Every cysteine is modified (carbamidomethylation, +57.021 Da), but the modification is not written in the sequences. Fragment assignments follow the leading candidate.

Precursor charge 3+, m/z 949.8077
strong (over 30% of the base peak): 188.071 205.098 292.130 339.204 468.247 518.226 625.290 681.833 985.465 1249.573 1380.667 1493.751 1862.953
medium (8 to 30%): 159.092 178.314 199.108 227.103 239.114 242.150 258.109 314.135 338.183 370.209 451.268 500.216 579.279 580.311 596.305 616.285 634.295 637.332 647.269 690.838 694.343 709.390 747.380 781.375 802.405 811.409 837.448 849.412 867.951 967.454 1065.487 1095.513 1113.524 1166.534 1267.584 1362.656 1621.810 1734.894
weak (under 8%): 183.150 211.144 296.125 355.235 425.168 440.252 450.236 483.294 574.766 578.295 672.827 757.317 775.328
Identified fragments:
- 205.098: y1 +W
- 292.130: y2 +S
- 518.226: y4 +PE
- 647.269: y5 +E
- 775.328: y6 +Q
- 985.465: y8 +PL
- 1113.524: y9 +Q
- 239.114: b2 +TH
- 338.183: b3 +V
- 451.268: b4 +L
- 580.311: b5 +E
- 637.332: b6 +G
- 849.412: b8 +PD
- 1065.487: b10 +TN[Deamidated]
- 1166.534: b11 +T
- 1267.584: b12 +T
- 634.295: b12(2+)
- 1380.667: b13 +I
- 690.838: b13(2+)
- 1493.751: b14 +I
- 747.380: b14(2+)
- 1621.810: b15 +Q
- 811.409: b15(2+)
- 1734.894: b16 +L
- 867.951: b16(2+)
- 1862.953: b17 +Q
- 500.216: y4-H2O
- 757.317: y6-H2O
- 967.454: y8-H2O
- 1095.513: y9-H2O
- 574.766: b11-H2O(2+)
- 1249.573: b12-H2O
- 625.290: b12-H2O(2+)
- 1362.656: b13-H2O
- 681.833: b13-H2O(2+)
- 802.405: b15-H2O(2+)
- 183.150: internal PL-CO
- 199.108: internal EP-CO
- 211.144: internal PL
- 227.103: internal EP
- 242.150: internal IQ
- 258.109: internal QE
- 296.125: internal PDT-H2O
- 314.135: internal PDT
- 339.204: internal LQP
- 355.235: internal IIQ
- 370.209: internal QLQ
- 468.247: internal PLQE
- 483.294: internal IQLQ
- 694.343: internal PLQEPE
- 159.092: imm(W)
Best candidate: THVLEGPDTN[Deamidated]TTIIQLQPLQEPESW
Confidence: secure
Mods: deamidation on N10
Chemical formula: C126H195N31O44
Theoretical neutral mass: 2846.3974 Da
Error: +1.4 ppm
Intensity explained: 86%
Bond coverage: 19 of 24
From protein: Endothelial protein C receptor (PROCR, Q9UNN8)
Location: 55-79
Species: Homo sapiens
Measured neutral mass: 2846.401 Da
Residues whose order the peaks leave open: T1-H2, P7-D8, T9-N10, P18-L19, P22-E23

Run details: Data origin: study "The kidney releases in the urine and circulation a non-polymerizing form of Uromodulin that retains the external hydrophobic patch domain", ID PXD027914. Sampled organism(s): Homo sapiens. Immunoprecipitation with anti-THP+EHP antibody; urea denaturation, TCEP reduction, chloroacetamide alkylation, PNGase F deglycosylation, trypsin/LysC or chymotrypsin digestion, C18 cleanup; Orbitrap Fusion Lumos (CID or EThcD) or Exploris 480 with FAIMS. Proteolysis was carried out with chymotrypsin. Peptides were fragmented with HCD.